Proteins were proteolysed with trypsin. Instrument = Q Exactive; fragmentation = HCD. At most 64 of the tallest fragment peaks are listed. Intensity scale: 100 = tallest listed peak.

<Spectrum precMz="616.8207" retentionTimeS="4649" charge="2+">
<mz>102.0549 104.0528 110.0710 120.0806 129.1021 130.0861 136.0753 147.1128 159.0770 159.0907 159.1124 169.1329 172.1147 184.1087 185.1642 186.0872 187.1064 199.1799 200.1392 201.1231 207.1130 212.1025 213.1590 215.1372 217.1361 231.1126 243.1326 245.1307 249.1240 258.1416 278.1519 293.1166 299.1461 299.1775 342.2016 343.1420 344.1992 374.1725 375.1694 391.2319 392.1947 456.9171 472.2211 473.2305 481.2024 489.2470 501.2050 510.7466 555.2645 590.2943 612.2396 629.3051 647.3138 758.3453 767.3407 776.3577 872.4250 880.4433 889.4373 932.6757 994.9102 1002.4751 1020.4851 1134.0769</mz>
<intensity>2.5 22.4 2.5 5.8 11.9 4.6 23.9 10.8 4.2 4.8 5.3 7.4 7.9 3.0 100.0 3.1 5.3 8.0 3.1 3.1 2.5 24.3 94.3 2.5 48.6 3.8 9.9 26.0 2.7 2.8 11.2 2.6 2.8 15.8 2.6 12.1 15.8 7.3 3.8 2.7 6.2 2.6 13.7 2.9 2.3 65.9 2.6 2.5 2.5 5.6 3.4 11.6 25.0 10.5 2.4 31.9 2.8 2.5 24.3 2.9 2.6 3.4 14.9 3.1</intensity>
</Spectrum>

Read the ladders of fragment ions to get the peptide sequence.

Precursor m/z 616.8207 at 2+ works out to 1231.627 Da neutral mass.

In the y series, reading runs from the C-terminus and begins at water plus a proton (19.018):
y1 147.1128: +128.0950 = K
y2 278.1519: +131.0391 = M
y3 392.1947: +114.0428 = N
y4 489.2470: +97.0523 = P
y5 590.2943: +101.0473 = T
y6 647.3138: +57.0195 = G
y7 776.3577: +129.0439 = E
y8 889.4373: +113.0796 = L/I
y9 1020.4851: +131.0478 = M
Taking the last y ion from MH+ leaves 212.15 = tentatively L/I + V, order unknown

Start at 1.007 (a proton) and follow the b series from the N-terminus:
b2 213.1590: +212.1517 = tentatively L/I + V, order unknown
b3 344.1992: +131.0402 = M

Together the steps give <212.1517>MLEGTPNMK, with each open stretch written as its mass. Mass does not tell L from I, so L stands for either.

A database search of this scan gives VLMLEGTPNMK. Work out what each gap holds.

- VL: calculated 212.152, observed 212.1517
Its calculated mass is 1231.630 Da, and the precursor gives 1231.627.

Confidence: almost certain
Peaks accounted for: Imm-E at 102.0549; Imm-M at 104.0528; y1-H2O at 129.1021; y1-NH3 at 130.0861; y1 at 147.1128; int. GT at 159.0770; int. PN-CO at 184.1087; a2 at 185.1642; int. PN at 212.1025; b2 at 213.1590; int. LE-CO at 215.1372; int. LM-CO at 217.1361; int. LE at 243.1326; int. LM at 245.1307; y2 at 278.1519; int. PNM at 343.1420; b3 at 344.1992; int. MLE at 374.1725; y3-NH3 at 375.1694; y3 at 392.1947; y4-NH3 at 472.2211; y4 at 489.2470; y9++ at 510.7466; y5 at 590.2943; y6-H2O at 629.3051; y6 at 647.3138; y7-H2O at 758.3453; y7 at 776.3577; y8 at 889.4373; y9-H2O at 1002.4751; y9 at 1020.4851